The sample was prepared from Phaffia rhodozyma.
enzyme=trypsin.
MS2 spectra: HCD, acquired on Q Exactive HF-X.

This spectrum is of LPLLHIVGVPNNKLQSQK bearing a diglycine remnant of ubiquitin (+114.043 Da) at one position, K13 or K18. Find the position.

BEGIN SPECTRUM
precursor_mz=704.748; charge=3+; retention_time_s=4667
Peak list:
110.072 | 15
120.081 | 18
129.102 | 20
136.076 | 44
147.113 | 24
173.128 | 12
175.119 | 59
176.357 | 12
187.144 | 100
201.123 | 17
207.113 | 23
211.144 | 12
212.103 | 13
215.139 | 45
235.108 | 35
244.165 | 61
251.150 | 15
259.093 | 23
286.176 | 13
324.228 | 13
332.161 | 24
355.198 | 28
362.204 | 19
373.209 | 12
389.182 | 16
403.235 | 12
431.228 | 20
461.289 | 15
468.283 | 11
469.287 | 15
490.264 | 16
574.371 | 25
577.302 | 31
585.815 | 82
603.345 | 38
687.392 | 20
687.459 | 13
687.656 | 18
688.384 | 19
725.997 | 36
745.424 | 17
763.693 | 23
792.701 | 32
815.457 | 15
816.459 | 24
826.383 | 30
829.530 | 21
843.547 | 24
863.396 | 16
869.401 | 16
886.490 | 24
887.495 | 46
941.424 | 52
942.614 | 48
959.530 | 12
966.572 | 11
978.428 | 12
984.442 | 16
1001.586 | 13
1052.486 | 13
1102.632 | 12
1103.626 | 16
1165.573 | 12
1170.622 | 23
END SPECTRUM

The ion evidence from y1 at 147.113, y3 at 362.204 and y5 at 603.345 matches a modified K13 and not a modification on K18. K13 is the site: LPLLHIVGVPNNK[GG]LQSQK.

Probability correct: 99%
Labelled peaks: {"H immonium": 110.072, "y1-H2O": 129.102, "y1": 147.113, "b2": 211.144, "b3": 324.228, "y3": 362.204, "internal PLLH": 461.289, "y4": 490.264, "b5": 574.371, "y9-NH3++": 577.302, "y9++": 585.815, "y5": 603.345, "b6": 687.459, "b8": 843.547, "y15-NH3++": 886.490, "b9": 942.614, "y7": 959.530, "y9": 1170.622}